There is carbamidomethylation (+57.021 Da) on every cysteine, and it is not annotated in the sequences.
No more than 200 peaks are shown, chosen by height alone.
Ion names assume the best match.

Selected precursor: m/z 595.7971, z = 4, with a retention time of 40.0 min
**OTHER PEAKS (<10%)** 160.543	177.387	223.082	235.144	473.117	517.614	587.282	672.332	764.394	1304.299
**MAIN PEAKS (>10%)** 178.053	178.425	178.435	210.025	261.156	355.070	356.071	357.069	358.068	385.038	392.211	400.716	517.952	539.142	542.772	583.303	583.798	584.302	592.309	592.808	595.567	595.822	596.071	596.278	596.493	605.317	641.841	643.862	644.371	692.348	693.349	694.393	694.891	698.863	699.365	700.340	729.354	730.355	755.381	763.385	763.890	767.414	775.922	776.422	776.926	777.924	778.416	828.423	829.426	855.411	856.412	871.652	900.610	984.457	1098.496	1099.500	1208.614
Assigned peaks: 605.317 y5, 692.348 y6 +S, 855.411 y7 +Y, 984.457 y8 +E, 1098.496 y9 +N, 542.772 b9 2+, 592.309 b10 2+ +V, 641.841 b11 2+ +V, 698.863 b12 2+ +N, 763.385 b13 2+ +E, 583.303 b10-H2O 2+, 583.798 b10-NH3 2+, 584.302 b10-NH3 2+ 13C, 592.808 b10 2+ 13C, 693.349 y6 13C, 699.365 b12 2+ 13C, 763.890 b13 2+ 13C, 764.394 b13 2+ 13C2, 856.412 y7 13C, 1099.500 y9 13C
Hits:
#1 QKQVKDNENVVNEYSSELEK, probability 0.90
Mods: none
Calculated mass: 2379.1554 Da
Precursor mass error: +1.6 ppm
Bonds covered: 7 of 19
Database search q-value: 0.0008
Observed mass: 2379.159 Da

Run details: The sample was obtained from Homo sapiens. Recorded for this sample: material: synovial fluid, immunoprecipitated; clinical group: rheumatoid arthritis. Peptides were produced with trypsin as the protease. Recorded with HCD fragmentation (instrument: Orbitrap Fusion Lumos).